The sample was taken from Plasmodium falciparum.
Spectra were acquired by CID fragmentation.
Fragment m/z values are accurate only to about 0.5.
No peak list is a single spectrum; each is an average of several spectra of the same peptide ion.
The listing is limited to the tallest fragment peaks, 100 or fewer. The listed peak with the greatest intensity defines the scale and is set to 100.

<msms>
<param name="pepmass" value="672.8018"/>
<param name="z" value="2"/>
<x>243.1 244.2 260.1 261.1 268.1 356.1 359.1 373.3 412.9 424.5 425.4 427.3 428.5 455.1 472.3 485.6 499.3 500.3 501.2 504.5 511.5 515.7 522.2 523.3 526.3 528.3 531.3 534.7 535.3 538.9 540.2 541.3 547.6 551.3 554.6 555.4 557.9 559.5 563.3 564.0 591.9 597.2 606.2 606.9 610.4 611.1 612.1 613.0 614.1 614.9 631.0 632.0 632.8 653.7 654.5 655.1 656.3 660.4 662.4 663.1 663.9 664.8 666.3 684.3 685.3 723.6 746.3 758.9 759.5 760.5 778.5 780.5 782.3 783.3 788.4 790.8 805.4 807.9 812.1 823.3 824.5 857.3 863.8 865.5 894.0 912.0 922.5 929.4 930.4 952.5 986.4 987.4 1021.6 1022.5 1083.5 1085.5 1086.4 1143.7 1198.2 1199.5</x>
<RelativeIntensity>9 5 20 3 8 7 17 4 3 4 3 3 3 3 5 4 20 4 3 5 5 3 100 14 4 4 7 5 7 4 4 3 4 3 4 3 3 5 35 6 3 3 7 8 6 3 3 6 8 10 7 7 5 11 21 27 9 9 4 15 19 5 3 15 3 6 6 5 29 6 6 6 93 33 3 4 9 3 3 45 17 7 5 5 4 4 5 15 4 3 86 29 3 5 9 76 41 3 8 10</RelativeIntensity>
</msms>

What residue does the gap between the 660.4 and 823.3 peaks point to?
The distance between the peaks is 162.9, which fits the residue mass of tyrosine (Y), 163.1.

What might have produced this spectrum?
VC(+57.02)VGM(+15.99)PYPYDK
Confidence in the match: firm, 99%

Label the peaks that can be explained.
243.1 b2-NH3 | 260.1 b2 | 359.1 b3 | 522.2 y4 | 523.3 y4 isotope | 563.3 b5 | 660.4 b6 | 663.9 parent-H2O(2+) | 782.3 y6 | 783.3 y6 isotope | 805.4 b7-H2O | 823.3 b7 | 824.5 b7 isotope | 929.4 y7 | 930.4 y7 isotope | 986.4 y8 | 987.4 y8 isotope | 1083.5 b9 | 1085.5 y9 | 1086.4 y9 isotope

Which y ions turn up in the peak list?
y4, y6, y7, y8 and y9.

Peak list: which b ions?
b2, b3, b5, b6, b7 and b9.

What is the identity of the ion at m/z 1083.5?
Ion: b9. m/z: 1083.5. Corresponds to the first 9 residues (VCVGMPYPY), charge 1+.